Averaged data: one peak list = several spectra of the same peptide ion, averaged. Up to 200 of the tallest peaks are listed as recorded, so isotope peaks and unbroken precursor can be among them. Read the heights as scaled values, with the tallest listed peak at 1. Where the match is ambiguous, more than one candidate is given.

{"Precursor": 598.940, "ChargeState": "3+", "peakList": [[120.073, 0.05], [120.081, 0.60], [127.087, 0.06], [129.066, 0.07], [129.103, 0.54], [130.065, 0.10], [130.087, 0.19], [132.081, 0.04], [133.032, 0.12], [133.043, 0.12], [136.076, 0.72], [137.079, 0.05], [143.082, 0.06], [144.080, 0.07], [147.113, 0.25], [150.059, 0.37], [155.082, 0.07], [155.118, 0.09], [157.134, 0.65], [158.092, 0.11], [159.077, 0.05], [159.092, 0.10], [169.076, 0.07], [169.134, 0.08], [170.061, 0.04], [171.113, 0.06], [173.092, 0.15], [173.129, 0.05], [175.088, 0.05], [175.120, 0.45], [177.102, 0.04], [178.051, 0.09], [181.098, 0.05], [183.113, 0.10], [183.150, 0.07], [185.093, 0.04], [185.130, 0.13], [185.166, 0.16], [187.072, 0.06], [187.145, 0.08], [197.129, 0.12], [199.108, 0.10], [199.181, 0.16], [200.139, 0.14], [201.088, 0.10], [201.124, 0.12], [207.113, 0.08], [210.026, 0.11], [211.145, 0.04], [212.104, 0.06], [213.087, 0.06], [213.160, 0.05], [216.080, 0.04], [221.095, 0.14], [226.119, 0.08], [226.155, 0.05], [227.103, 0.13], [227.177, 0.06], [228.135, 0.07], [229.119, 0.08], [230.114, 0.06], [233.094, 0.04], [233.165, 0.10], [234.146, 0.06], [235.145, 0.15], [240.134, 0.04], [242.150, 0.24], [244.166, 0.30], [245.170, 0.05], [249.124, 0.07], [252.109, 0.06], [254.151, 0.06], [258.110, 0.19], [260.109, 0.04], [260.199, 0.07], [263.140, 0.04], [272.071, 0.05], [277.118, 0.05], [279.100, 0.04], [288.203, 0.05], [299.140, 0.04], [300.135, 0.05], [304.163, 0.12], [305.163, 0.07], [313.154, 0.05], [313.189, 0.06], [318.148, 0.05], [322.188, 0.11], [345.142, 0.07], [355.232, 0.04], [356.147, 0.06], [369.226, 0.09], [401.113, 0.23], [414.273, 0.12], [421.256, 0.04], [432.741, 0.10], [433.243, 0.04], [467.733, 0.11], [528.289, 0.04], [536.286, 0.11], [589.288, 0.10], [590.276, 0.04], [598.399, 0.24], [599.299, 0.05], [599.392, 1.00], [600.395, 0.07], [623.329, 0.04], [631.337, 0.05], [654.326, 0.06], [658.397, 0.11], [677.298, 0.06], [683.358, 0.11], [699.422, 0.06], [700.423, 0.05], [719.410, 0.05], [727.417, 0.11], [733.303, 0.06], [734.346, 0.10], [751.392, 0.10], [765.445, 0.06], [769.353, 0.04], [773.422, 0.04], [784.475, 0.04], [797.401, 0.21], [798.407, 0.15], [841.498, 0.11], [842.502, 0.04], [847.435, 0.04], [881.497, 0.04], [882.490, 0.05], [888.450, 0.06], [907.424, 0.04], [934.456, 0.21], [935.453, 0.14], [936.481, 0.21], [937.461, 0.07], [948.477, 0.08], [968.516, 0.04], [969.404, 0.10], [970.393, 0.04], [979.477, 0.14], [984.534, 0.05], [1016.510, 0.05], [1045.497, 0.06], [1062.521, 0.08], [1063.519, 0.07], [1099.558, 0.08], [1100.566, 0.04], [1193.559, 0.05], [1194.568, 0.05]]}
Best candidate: ALQEC(cam)MQHNFS(fo)VFR (0.99)
Mods: carbamidomethylation on C5 and formylation on S11 | Intensity explained: 23% | From protein: Succinate dehydrogenase flavoprotein subunit (sdhA, P0AC41) | Order taken from the database: A1-L2
Marked peaks: a2 (157.134) | imm(F) (120.081) | y1 (175.120) | y6 (797.401) | y7 (934.456) | y6 M+1 (798.407) | y7 M+1 (935.453) | b2 (185.130) | imm(C(cam)) (133.043) | y5 (683.358) | y4 (536.286) | y2 (322.188) | y7++ (467.733) | y1-NH3 (158.092) | y8 (1062.521) | y8 M+1 (1063.519) | y2-NH3 (305.163) | y10++ (677.298) | b3 (313.189) | y8-NH3 (1045.497) | b6 (733.303) | y9 M+1 (1194.568) | y9 (1193.559) | y3 (421.256)

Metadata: The sample under study is from Escherichia coli. Peptide fragmentation: HCD.